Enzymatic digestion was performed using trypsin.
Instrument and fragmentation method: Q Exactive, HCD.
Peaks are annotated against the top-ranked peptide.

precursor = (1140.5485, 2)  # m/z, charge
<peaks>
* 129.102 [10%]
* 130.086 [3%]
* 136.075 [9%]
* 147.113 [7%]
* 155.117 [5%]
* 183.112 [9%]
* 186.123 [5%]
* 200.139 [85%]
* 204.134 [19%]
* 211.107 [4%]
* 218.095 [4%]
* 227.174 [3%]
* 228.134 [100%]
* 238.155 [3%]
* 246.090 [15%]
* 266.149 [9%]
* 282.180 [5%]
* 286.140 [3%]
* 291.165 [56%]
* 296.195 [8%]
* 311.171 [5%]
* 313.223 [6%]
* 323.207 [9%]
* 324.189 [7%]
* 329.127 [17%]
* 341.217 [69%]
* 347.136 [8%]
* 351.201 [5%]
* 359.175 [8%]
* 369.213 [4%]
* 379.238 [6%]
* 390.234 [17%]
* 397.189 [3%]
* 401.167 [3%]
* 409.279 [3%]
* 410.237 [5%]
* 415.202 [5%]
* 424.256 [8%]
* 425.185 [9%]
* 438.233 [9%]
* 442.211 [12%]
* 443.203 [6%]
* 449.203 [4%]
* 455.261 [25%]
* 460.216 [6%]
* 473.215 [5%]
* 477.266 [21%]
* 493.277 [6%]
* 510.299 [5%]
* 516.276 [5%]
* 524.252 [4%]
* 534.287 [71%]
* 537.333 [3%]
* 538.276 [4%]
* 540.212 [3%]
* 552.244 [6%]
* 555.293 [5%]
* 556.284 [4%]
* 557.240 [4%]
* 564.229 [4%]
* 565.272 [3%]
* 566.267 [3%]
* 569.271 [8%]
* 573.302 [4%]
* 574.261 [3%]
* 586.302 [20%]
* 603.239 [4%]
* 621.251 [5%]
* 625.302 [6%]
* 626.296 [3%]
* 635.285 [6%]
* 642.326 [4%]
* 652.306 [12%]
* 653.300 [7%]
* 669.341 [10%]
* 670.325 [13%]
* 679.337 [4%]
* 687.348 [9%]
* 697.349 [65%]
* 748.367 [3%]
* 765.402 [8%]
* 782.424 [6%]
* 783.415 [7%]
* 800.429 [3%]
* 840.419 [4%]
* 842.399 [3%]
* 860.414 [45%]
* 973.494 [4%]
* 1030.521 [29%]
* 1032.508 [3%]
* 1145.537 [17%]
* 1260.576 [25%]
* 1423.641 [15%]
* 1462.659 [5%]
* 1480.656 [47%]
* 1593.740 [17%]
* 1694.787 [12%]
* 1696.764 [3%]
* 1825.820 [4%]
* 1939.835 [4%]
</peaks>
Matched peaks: y1 +K = 147.11 | y2 +G = 204.13 | y3 +S = 291.17 | y4 +V = 390.23 | y5 +S = 477.27 | y6 +G = 534.29 | y7 +Y = 697.35 | y8 +Y = 860.41 | y9 +L = 973.49 | y10 +G = 1030.52 | y11 +D = 1145.54 | y12 +D = 1260.58 | y13 +Y = 1423.64 | y14 +G = 1480.66 | y15 +L = 1593.74 | y16 +T = 1694.79 | y17 +M = 1825.82 | b2 +NL = 228.13 | b3 +L = 341.22 | b4 +N = 455.26 | b5 +M = 586.30 | b6 +T = 687.35 | b7 +L = 800.43 | y1-H2O = 129.10 | y1-NH3 = 130.09 | y2-H2O = 186.12 | y6-H2O = 516.28 | y7-H2O = 679.34 | y8-H2O = 842.40 | b2-NH3 = 211.11 | b3-H2O = 323.21 | b3-NH3 = 324.19 | b4-NH3 = 438.23 | b5-NH3 = 569.27 | b6-H2O = 669.34 | b6-NH3 = 670.33 | b7-H2O = 782.42 | b8-NH3 = 840.42 | a2 = 200.14 | a3 = 313.22 | internal NM-CO = 218.10 | internal LL = 227.17 | internal NM = 246.09 | internal DGL = 286.14 | internal NMT-H2O = 329.13 | internal NMT = 347.14 | internal LNM = 359.18 | internal DDGL = 401.17 | internal LGYD = 449.20 | Y immonium = 136.08
Suggested sequence: NLLNMTLGYDDGLYYGSVSGK
Confidence in the match: almost certain
Chemical formula: C101H154N24O34S
Theoretical neutral mass: 2279.0780 Da
Mass error: +1.9 ppm
Share of listed intensity explained: 78%
Bond coverage: 19 of 20
Neutral mass: 2279.082 Da